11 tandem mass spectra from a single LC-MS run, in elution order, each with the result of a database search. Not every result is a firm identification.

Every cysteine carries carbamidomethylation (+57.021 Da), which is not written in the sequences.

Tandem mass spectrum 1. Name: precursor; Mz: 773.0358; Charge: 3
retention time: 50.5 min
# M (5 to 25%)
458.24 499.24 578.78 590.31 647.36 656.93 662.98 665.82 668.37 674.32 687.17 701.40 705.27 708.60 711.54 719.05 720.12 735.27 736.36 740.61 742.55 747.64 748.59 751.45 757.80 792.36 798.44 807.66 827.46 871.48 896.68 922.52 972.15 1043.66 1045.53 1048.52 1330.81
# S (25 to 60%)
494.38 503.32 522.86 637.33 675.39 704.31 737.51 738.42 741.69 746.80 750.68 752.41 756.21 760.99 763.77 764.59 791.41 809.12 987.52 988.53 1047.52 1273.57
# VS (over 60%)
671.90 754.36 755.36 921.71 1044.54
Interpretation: TGSETPQAPM[Oxidation]SAVGPVSGGPGGFGR
P(correct): 0.90
Residues whose order the peaks leave open: T1-E4, P6-Q7, A8-V13, P15-V16, P20-F23, G24-R25
Fragment matches: 590.31 [y6], 647.36 [y7], 704.31 [y8], 791.41 [y9], 987.52 [y11], 494.38 [y11 2+], 1044.54 [y12], 522.86 [y12 2+], 809.12 [y18 2+], 921.71 [y20 2+], 972.15 [y21 2+], 701.40 [b7], 1273.57 [b13], 637.33 [b13 2+], 665.82 [b14 2+], 763.77 [b16 2+], 807.66 [b17 2+], 1043.66 [b23 2+], 458.24 [b5-H2O], 754.36 [b8-H2O], 578.78 [b12-H2O 2+], 656.93 [b14-H2O 2+], 798.44 [b17-H2O 2+], 705.27 [y8 isotope], 792.36 [y9 isotope], 988.53 [y11 isotope], 1045.53 [y12 isotope]

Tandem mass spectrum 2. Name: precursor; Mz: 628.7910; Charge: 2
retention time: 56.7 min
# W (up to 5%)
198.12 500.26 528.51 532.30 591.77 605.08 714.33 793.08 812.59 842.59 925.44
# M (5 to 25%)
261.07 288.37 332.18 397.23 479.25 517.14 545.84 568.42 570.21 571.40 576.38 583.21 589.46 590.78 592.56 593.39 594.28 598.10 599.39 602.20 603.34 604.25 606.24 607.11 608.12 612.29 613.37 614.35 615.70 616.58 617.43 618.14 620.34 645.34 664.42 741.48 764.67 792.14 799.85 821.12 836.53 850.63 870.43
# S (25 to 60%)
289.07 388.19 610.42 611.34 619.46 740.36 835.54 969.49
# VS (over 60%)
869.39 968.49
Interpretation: no confident match

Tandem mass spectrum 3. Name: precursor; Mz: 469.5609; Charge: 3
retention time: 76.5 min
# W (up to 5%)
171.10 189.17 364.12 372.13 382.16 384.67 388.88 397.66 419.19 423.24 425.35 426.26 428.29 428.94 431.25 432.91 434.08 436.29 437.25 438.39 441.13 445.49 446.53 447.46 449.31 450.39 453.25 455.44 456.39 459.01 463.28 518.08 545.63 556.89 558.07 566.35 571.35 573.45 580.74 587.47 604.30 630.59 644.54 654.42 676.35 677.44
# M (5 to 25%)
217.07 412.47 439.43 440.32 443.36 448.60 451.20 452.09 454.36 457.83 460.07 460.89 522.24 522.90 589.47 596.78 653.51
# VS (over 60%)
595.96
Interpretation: TDFFQHLVEDR
P(correct): 0.99
Residues whose order the peaks leave open: F4-Q5, H6-V8, E9-R11
Fragment matches: 419.19 [y3], 384.67 [y6 2+], 522.24 [y8 2+], 595.96 [y9 2+], 653.51 [y10 2+], 217.07 [b2], 364.12 [b3], 189.17 [a2]

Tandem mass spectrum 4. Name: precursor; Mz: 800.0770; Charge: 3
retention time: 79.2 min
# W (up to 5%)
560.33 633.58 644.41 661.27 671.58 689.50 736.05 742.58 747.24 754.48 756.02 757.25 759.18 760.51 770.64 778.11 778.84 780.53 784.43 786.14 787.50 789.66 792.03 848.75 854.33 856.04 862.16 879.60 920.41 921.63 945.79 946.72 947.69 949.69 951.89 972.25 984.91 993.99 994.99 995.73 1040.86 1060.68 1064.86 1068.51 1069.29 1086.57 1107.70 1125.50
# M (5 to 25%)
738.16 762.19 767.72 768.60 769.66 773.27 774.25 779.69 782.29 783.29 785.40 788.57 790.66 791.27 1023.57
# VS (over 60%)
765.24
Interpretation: no confident match

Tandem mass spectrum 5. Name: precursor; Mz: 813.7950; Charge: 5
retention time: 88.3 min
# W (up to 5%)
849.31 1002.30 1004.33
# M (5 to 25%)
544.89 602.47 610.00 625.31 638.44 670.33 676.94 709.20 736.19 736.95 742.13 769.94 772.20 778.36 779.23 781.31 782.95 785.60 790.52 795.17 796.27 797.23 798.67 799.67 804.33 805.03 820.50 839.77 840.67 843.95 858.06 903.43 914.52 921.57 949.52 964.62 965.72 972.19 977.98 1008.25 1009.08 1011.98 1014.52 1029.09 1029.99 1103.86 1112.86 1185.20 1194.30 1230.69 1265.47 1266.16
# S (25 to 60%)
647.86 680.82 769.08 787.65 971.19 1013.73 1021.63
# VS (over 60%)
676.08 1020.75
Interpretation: SADLHEDNVTEQTHHIIVPSYAAWFDYNSVHAIER
P(correct): 0.90
Residues whose order the peaks leave open: S1-V9, T10-H15, P19-S20, Y21-A23, W24-F25, Y27-V30, H31-R35
Fragment matches: 625.31 [y5], 544.89 [y9 2+], 602.47 [y10 2+], 769.08 [y12 2+], 921.57 [y15 2+], 1013.73 [y17 2+], 1029.09 [y26 3+], 858.06 [b15 2+], 914.52 [b16 2+], 971.19 [b17 2+], 647.86 [b17 3+], 1020.75 [b18 2+], 680.82 [b18 3+], 1112.86 [b20 2+], 1265.47 [b23 2+], 843.95 [b23 3+], 676.08 [y11 2+ or y17 3+]

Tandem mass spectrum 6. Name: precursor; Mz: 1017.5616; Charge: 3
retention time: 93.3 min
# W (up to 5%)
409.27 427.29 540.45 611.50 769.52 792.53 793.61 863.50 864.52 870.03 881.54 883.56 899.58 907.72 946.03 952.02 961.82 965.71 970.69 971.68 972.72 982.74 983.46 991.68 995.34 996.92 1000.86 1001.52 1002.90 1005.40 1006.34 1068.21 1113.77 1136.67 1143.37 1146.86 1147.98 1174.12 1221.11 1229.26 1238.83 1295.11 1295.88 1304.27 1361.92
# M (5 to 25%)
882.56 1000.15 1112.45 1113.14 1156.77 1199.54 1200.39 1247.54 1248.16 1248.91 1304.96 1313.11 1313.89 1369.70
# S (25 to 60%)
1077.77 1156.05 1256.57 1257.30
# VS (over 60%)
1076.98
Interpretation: ISIIINSSAPPYIVQNELKPEQVEQLK
P(correct): 0.90
Residues whose order the peaks leave open: I1-I4, I5-N6, P10-I13, V14-K27
Fragment matches: 1076.98 [y18 2+], 1112.45 [y19 2+], 1156.05 [y20 2+], 1199.54 [y21 2+], 1313.11 [y23 2+], 427.29 [b4], 899.58 [b9], 1369.70 [b13], 881.54 [b9-H2O], 882.56 [b9-NH3], 1247.54 [y22-H2O 2+ or y22-NH3 2+], 1256.57 [b12 or y22 2+], 883.56 [b9-NH3 isotope]

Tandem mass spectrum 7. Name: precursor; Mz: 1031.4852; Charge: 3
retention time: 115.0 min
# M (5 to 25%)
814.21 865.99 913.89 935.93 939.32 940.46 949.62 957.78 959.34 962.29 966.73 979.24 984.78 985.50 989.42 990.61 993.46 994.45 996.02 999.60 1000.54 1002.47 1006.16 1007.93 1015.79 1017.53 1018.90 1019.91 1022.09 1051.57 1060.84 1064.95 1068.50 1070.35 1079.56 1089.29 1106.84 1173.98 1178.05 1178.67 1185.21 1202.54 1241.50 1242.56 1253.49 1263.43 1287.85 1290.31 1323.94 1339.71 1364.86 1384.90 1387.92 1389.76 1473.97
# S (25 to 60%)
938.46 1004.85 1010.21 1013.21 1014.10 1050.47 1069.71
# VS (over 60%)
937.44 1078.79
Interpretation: LSFSNFAHLGQESFYWQLPETYQGDK
P(correct): 0.90
Residues whose order the peaks leave open: L1-L9, E12-W16, P19-Y22, G24-D25
Fragment matches: 937.44 [y8], 1050.47 [y9], 1178.67 [y10], 1010.21 [y16 2+], 1017.53 [b9], 1202.54 [b11], 1022.09 [b17 2+], 1078.79 [b18 2+], 1323.94 [b22 2+], 1387.92 [b23 2+], 1473.97 [b25 2+], 1013.21 [b17-H2O 2+], 938.46 [y8 isotope], 1051.57 [y9 isotope]

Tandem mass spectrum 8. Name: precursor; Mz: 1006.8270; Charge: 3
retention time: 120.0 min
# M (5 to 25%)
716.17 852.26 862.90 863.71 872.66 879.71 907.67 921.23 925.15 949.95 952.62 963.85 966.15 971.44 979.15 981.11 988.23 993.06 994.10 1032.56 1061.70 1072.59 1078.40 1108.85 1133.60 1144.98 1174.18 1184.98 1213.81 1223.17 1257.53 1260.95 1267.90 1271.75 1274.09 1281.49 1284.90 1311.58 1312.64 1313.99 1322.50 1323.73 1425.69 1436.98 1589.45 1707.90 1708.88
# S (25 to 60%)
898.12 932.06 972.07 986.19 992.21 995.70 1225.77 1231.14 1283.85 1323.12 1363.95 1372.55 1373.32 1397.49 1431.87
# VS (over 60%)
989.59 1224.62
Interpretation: HFTNETLLDVLFYNSPTYCQSIVEK
P(correct): 0.90
Residues whose order the peaks leave open: H1-V10, P16-Y18, C19-I22
Fragment matches: 863.71 [y7], 1224.62 [y10], 1311.58 [y11], 1425.69 [y12], 925.15 [y15 2+], 1283.85 [b11], 716.17 [b12 2+], 1707.90 [b14], 898.12 [b15 2+], 1323.12 [b22 2+], 1372.55 [b23 2+], 1436.98 [b24 2+], 988.23 [b17-H2O 2+], 1213.81 [b20-H2O 2+], 1225.77 [y10 isotope], 1284.90 [b11 isotope], 1312.64 [y11 isotope], 1708.88 [b14 isotope]

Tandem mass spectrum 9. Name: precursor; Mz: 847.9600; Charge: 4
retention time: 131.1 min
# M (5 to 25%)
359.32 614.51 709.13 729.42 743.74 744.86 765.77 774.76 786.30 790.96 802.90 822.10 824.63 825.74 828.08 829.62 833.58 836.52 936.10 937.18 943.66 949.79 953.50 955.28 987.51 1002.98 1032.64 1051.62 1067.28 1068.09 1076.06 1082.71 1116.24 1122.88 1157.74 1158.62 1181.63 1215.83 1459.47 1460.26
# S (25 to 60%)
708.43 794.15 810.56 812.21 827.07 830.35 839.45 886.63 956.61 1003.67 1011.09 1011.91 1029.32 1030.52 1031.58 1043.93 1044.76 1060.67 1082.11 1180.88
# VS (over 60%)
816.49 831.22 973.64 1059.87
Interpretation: VADNLAIQLTTVTEDKYEILQSVDDAAIVIK
P(correct): 0.90
Residues whose order the peaks leave open: V1-A6, I7-V12, T13-K16, Y17-E18, L20-Q21, V23-D24, V29-K31
Fragment matches: 359.32 [y3], 614.51 [y6], 729.42 [y7], 943.66 [y9], 1030.52 [y10], 839.45 [y15 2+], 1076.06 [y19 2+], 936.10 [y25 3+], 1002.98 [b18 2+], 1059.87 [b19 2+], 1459.47 [b27 2+], 1116.24 [b20 2+ or y20-H2O 2+], 1031.58 [y10 isotope]

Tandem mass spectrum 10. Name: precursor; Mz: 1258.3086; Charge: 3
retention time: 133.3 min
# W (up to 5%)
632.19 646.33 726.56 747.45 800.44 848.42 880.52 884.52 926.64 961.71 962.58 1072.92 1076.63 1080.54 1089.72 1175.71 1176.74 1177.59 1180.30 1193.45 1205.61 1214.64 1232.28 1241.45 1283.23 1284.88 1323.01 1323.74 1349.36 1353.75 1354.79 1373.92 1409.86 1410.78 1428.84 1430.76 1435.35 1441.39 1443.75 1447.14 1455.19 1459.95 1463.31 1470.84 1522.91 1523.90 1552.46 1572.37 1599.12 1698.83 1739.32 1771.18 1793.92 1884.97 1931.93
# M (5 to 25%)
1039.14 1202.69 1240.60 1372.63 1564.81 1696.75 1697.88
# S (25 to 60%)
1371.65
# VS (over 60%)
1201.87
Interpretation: DDKESAPISDTVIPEVPQLTDLSFVDITDSSIGLR
P(correct): 0.90
Residues whose order the peaks leave open: D1-A6, P7-I13, P14-V16, Q18-D21, S23-F24, D26-I27, D29-R35
Fragment matches: 747.45 [y7], 848.42 [y8], 1076.63 [y10], 1175.71 [y11], 1409.86 [y13], 1522.91 [y14], 1039.14 [y19 2+], 1201.87 [y22 2+], 646.33 [b6], 1371.65 [b13], 1696.75 [b16], 1793.92 [b17], 1463.31 [b27 2+], 1240.60 [b12-H2O], 1353.75 [b13-H2O], 1241.45 [b12-H2O isotope], 1354.79 [b13-H2O isotope], 1372.63 [b13 isotope], 1410.78 [y13 isotope], 1523.90 [y14 isotope], 1697.88 [b16 isotope]

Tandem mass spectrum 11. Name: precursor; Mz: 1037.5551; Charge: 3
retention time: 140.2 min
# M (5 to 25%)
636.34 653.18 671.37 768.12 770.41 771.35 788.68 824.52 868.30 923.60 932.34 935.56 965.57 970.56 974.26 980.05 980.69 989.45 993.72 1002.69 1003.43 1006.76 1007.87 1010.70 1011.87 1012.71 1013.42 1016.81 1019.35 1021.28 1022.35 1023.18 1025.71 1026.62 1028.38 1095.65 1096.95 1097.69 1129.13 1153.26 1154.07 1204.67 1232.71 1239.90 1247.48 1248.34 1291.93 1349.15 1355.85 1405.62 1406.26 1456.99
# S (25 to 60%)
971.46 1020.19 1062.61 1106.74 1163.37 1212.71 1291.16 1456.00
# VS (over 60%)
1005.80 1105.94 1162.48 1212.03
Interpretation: SITNDSAVLSLFQSINSTHPQLLELLNR
P(correct): 0.99
Residues whose order the peaks leave open: S1-I2, N4-D5, S10-L11, N16-T18, P20-R28
Fragment matches: 1095.65 [y9], 1232.71 [y10], 768.12 [y13 2+], 824.52 [y14 2+], 868.30 [y15 2+], 932.34 [y16 2+], 1005.80 [y17 2+], 1105.94 [y19 2+], 1162.48 [y20 2+], 1212.03 [y21 2+], 1247.48 [y22 2+], 1291.16 [y23 2+], 1405.62 [y25 2+], 1456.00 [y26 2+], 1153.26 [y20-H2O 2+], 671.37 [b7-H2O], 770.41 [b8-H2O], 970.56 [b10-H2O], 971.46 [b10-NH3]

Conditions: Organism: Rattus norvegicus. Recorded for this sample: strain: A10 (ATCC CRL-1476); material: aortic vascular smooth muscle cells; medium: high glucose DMEM with 10% fetal bovine serum; treatment: anti-beta-catenin antibody pull-down; extract: immunoprecipitate eluate. The proteins had been digested by trypsin. Spectra from LTQ Orbitrap Elite, fragmentation method CID. The fragment scans are low resolution (about ±0.5 m/z).